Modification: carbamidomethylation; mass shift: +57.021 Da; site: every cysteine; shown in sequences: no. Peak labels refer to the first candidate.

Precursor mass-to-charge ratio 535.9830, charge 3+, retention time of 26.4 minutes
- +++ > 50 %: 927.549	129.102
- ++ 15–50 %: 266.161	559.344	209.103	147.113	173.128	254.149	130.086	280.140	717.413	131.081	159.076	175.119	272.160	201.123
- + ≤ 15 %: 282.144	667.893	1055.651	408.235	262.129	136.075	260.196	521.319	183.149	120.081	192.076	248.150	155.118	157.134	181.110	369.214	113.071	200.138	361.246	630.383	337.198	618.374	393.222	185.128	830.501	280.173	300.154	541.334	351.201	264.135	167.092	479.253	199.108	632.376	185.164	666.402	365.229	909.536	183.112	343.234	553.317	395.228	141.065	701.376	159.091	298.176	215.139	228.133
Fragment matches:
927.549 → y9
129.102 → y1-H2O
266.161 → internal HK
559.344 → y5
209.103 → internal AH
147.113 → y1
173.128 → internal SL-CO
254.149 → b3-H2O
130.086 → y1-NH3
280.140 → internal AAH
717.413 → y7
131.081 → a2
159.076 → b2
272.160 → b3
201.123 → internal SL
282.144 → internal PTT-H2O
667.893 → y13^2
1055.651 → y10
408.235 → internal AAHK
260.196 → y2
157.134 → internal LA-CO
181.110 → internal AH-CO
369.214 → internal PLSA
361.246 → y3
630.383 → y6
337.198 → internal AHK
393.222 → internal LAAH
185.128 → internal LA
830.501 → y8
280.173 → y5^2
300.154 → internal PTT
541.334 → y5-H2O
199.108 → internal PT
632.376 → y12^2
909.536 → y9-H2O
183.112 → internal SL-H2O
343.234 → y3-H2O
141.065 → b2-H2O
298.176 → internal PLS
215.139 → internal TL
First choice: ASLAAHKPLSAPTTLK
Estimated probability: 0.99
Molecular formula: C72H124N20O21
Calculated monoisotopic mass: 1604.9250 Da
Explained intensity: 79%
Bonds covered: 12 of 15
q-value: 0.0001
Source protein: Protein-glutamate methylesterase/protein-glutamine glutaminase (cheB, Q8XCF9)
Taxon: Escherichia coli
Measured neutral mass: 1604.927 Da
Order not shown by the fragments: A1-S2, A5-H6, P12-T13

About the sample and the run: This one is from Escherichia coli. Peptides were produced with trypsin as the protease. Instrument: Q Exactive, HCD.